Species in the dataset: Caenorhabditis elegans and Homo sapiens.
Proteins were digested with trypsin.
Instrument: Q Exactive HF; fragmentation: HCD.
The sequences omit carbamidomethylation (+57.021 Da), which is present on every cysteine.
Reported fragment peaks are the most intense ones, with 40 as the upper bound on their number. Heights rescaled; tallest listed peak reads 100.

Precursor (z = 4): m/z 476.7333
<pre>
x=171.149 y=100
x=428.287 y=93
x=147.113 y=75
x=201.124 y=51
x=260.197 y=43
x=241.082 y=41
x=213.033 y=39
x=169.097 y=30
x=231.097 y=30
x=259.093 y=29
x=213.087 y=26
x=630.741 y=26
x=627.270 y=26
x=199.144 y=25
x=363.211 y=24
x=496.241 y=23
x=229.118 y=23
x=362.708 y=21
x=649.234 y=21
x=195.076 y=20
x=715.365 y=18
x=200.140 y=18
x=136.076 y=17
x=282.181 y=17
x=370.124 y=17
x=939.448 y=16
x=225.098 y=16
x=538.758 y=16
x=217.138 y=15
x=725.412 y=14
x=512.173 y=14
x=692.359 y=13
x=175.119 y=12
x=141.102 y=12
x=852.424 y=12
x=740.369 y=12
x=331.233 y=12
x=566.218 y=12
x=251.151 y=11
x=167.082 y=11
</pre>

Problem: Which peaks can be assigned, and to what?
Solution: y1 +K 147.113, y2 +L 260.197, y3 +A 331.233, y4 +P 428.287, y7 +GDD 715.365, y8 +H 852.424, y9 +S 939.448, y10++ +H 538.758, b2 +VV 199.144, a2 171.149, internal PAL 282.181

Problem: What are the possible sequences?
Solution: VVEEEEIHSHGDDPALK
ID confidence: 99%
Also possible: none in contention

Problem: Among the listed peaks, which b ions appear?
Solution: b2.

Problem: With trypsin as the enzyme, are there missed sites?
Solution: It has none.

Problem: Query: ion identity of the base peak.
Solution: m/z 171.149 = a2; the first 2 residues (VV), charge 1+, minus CO.

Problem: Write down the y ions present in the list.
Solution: y1, y2, y3, y4, y7, y8, y9 and y10.